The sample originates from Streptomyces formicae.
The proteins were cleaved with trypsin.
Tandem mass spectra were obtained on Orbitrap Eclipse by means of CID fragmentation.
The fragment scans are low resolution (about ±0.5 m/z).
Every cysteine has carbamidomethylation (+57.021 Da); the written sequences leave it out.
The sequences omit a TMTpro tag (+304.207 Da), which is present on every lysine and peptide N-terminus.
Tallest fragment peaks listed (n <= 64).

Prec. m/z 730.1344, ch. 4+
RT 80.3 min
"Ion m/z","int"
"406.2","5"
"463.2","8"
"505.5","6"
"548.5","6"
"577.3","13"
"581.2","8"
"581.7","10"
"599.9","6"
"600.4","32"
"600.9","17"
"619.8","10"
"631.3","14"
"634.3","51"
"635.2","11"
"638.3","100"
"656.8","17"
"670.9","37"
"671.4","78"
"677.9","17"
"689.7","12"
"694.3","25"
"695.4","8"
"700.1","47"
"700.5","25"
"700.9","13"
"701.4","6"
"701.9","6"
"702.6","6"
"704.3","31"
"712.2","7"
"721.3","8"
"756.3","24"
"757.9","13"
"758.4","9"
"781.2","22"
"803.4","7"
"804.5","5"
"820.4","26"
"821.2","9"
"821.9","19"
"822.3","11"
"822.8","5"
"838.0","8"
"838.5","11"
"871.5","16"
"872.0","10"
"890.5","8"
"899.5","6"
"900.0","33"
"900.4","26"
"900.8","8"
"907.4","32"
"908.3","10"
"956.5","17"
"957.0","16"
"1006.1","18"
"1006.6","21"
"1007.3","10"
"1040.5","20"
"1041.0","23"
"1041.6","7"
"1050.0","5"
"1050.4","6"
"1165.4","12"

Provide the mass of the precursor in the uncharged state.
Subtract 1.00728 from the m/z and multiply the result by 4: 2916.508 Da.

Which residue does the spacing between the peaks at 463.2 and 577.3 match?
The distance between the peaks is 114.1, which fits the residue mass of asparagine (N), 114.0.

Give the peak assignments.
406.2 = y3 +CAR; 463.2 = y4 +G; 577.3 = y5 +N; 634.3 = y6 +G; 820.4 = y7 +W; 907.4 = y8 +S; 638.3 = y12++; 619.8 = b6++; 757.9 = b8++ +YI; 821.9 = b9++ +Q; 871.5 = b10++ +V; 900.0 = b11++ +G; 956.5 = b12++ +I; 1006.1 = b13++ +V; 803.4 = y7-NH3; 1040.5 = b14-H2O++; 635.2 = y6 isotope; 821.2 = y7 isotope; 908.3 = y8 isotope

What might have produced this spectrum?
KDEAGEYIQVGIVSWGNGCAR, confident